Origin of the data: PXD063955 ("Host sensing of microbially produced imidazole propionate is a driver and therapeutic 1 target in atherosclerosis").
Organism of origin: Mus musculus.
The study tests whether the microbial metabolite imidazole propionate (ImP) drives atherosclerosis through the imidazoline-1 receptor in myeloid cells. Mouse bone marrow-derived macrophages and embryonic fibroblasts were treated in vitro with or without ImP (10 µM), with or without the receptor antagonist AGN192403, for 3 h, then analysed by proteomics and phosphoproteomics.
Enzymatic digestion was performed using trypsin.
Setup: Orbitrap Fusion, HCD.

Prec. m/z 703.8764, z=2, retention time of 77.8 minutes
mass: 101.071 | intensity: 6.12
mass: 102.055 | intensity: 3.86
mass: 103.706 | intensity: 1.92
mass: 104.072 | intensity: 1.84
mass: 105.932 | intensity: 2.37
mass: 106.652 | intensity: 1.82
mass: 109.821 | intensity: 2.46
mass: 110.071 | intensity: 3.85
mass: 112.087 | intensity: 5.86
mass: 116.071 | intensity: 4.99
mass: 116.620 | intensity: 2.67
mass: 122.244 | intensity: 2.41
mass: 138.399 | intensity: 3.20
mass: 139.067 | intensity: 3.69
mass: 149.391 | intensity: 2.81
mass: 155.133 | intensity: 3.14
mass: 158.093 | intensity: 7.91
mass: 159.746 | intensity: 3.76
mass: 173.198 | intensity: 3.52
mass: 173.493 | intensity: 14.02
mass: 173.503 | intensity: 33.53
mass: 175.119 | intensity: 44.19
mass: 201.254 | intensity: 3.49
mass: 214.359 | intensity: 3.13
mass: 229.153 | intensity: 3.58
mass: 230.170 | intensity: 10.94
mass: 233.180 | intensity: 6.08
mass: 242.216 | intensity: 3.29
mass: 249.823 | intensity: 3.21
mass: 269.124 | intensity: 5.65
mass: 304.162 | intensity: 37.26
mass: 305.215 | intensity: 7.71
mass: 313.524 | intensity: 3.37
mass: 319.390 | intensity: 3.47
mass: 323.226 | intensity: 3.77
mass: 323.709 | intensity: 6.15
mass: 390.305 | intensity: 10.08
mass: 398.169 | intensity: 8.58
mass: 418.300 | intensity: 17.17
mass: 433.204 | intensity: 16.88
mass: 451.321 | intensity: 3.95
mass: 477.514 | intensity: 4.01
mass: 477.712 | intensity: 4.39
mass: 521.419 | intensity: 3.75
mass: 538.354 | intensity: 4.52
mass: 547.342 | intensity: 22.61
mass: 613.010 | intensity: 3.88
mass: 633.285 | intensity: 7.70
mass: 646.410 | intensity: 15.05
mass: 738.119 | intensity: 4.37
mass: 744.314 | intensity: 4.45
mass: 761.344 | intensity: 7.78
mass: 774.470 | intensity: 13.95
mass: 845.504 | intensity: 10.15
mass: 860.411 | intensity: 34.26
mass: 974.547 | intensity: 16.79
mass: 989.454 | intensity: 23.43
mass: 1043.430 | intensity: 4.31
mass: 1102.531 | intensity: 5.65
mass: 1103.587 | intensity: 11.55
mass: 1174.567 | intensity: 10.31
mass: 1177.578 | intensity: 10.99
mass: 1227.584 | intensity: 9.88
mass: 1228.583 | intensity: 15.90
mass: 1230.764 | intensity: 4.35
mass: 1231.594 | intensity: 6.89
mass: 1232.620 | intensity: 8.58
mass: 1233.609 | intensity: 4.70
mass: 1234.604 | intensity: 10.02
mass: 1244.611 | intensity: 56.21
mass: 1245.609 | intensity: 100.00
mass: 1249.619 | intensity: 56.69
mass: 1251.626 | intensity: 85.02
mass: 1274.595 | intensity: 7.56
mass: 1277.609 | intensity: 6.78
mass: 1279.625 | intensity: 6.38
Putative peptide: [TMTpro]-LEVQAEEER
Confidence: firm, 99%
Modifications: a TMTpro tag on the N-terminus; Elemental formula: C53[13C]7H100N14[15N]2O22; Bonds covered: 8 of 8; From protein: Pinin (Pnn, O35691); Protein's organism: Mus musculus; Precursor neutral mass: 1405.738 Da
Assignments: 175.119 [y1]; 304.162 [y2]; 433.204 [y3]; 633.285 [y5]; 761.344 [y6]; 860.411 [y7]; 989.454 [y8]; 418.300 [b1]; 547.342 [b2]; 646.410 [b3]; 774.470 [b4]; 845.504 [b5]; 974.547 [b6]; 1103.587 [b7]; 158.093 [y1-NH3]; 744.314 [y6-NH3]; 390.305 [a1]; 101.071 [immonium Q]; 102.055 [immonium E]; 112.087 [immonium R-NH3]; 305.215 [whole tag]